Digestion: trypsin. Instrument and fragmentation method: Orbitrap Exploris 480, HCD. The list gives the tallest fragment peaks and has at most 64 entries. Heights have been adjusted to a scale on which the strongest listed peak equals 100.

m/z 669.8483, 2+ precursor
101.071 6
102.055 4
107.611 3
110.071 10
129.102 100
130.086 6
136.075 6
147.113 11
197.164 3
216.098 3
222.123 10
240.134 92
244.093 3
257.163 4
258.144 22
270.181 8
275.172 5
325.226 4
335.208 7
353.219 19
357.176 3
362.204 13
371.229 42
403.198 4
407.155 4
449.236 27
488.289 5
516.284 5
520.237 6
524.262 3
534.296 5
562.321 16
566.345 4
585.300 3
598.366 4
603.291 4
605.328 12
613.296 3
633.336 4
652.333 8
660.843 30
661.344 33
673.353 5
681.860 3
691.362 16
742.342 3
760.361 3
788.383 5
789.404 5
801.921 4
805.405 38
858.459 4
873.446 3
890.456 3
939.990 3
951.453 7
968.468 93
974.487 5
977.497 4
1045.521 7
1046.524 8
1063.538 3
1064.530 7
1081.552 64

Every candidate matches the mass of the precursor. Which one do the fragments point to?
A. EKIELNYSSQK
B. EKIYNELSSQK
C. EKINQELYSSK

B, EKIYNELSSQK. The counts of b and y ions that match are 12 for A, 16 for B and 6 for C.

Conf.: confident
Assigned peaks:
immonium Q	101.071
a1	102.055
y1-H2O	129.102
y1-NH3	130.086
immonium Y	136.075
y1	147.113
int SQ	216.098
b2-H2O	240.134
int NE	244.093
y2-H2O	257.163
b2	258.144
y2	275.172
b3-H2O	353.219
int NEL	357.176
y3	362.204
b3	371.229
int YNE	407.155
y4	449.236
b4-H2O	516.284
int IYNE	520.237
b4	534.296
y5	562.321
y10++	605.328
precursor-H2O++	660.843
precursor-H2O++ iso1	661.344
y6-H2O	673.353
y6	691.362
y7-NH3	788.383
y7	805.405
b7	890.456
y8	968.468
b8	977.497
b9-H2O	1046.524
y9-H2O	1063.538
b9	1064.530
y9	1081.552